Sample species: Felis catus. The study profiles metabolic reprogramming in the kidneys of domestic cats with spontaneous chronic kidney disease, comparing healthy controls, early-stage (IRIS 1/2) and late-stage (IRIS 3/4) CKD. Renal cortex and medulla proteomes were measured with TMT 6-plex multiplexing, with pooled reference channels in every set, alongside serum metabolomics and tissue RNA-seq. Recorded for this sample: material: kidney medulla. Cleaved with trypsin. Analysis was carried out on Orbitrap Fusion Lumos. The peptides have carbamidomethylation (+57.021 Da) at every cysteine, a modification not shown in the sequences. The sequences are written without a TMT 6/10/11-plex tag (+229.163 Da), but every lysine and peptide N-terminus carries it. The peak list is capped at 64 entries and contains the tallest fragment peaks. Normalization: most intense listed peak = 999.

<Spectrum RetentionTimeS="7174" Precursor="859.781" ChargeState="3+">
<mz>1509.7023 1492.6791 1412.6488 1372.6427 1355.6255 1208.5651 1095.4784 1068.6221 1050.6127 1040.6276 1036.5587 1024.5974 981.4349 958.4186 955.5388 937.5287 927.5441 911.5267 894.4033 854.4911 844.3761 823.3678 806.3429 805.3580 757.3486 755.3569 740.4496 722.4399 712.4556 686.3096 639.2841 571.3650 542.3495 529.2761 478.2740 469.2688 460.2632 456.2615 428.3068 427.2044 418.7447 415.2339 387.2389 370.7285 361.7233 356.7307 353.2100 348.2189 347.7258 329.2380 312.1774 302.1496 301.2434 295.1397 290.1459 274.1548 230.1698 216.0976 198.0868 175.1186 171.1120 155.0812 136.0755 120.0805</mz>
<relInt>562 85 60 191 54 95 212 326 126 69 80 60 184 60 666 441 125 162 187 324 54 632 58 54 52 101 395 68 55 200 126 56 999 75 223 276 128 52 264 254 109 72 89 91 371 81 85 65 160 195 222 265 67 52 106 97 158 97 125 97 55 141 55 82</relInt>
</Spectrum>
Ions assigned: F immonium at 120.0805, int(PG) at 155.0812, int(TN-H2O) at 198.0868, int(TN) at 216.0976, intact tag at 230.1698, a1+ at 301.2434, int(PGF) at 302.1496, y2+ at 312.1774, b1+ at 329.2380, int(IPGF) at 415.2339, y3+ at 427.2044, b2+ at 428.3068, int(PGFLN) at 529.2761, b3+ at 542.3495, y5+ at 639.2841, a5+ at 712.4556, b5-H2O+ at 722.4399, b5+ at 740.4496, y14++ at 755.3569, y7-H2O+ at 805.3580, y7-NH3+ at 806.3429, y7+ at 823.3678, b6+ at 854.4911, y8+ at 894.4033, a7+ at 927.5441, b7-H2O+ at 937.5287, b7+ at 955.5388, y9+ at 981.4349, a8+ at 1040.6276, b8-H2O+ at 1050.6127, b8+ at 1068.6221, y10+ at 1095.4784, y11+ at 1208.5651, y12+ at 1355.6255, y13+ at 1412.6488, y14-NH3+ at 1492.6791, y14+ at 1509.7023
Proposed peptide: VVNPTNTIPGFLNSAPSPDDRH
ID confidence: confident, 99%
Modifications: only the fixed ones
Molecular formula: C110[13C]4H178N31[15N]O36
Calculated monoisotopic mass: 2576.3186 Da
Bond coverage: 17 of 21
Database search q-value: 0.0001
Source protein: Serpin domain-containing protein (SERPINA4, A0ABI7Y024)
Protein positions: 479-500
Organism: Felis catus
Observed mass: 2576.321 Da